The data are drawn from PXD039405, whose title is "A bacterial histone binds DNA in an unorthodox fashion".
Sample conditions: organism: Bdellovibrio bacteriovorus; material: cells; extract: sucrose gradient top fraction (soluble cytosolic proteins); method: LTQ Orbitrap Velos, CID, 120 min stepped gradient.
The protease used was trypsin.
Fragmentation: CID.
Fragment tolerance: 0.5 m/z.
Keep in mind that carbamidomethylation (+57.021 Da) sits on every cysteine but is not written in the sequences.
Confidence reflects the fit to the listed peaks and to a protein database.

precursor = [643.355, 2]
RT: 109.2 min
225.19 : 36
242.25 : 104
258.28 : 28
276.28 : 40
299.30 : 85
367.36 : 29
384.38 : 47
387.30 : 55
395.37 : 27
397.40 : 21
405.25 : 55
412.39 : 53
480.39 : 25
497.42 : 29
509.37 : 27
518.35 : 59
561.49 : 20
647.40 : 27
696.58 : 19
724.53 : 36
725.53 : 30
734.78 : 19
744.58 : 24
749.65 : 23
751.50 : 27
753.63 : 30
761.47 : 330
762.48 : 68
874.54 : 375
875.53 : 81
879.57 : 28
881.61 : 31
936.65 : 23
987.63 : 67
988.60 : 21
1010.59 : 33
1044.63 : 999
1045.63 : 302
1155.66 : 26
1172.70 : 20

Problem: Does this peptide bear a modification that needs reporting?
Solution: Negative.

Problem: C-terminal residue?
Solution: The residue is lysine (K).

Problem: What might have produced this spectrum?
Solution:
1. IQGLLNELEEK (firm, 99%)

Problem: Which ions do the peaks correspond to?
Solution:
b2-NH3	225.19
b2	242.25
y2-H2O	258.28
y2	276.28
b3	299.30
a4	384.38
y3-H2O	387.30
b4-NH3	395.37
y3	405.25
b4	412.39
a5	497.42
y4	518.35
y5	647.40
b7-NH3	751.50
y6	761.47
y6 isotope	762.48
y7	874.54
y7 isotope	875.53
b8	881.61
y8	987.63
y8 isotope	988.60
b9	1010.59
y9	1044.63
y9 isotope	1045.63
y10-NH3	1155.66
y10	1172.70

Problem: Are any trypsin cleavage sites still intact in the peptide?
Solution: Zero.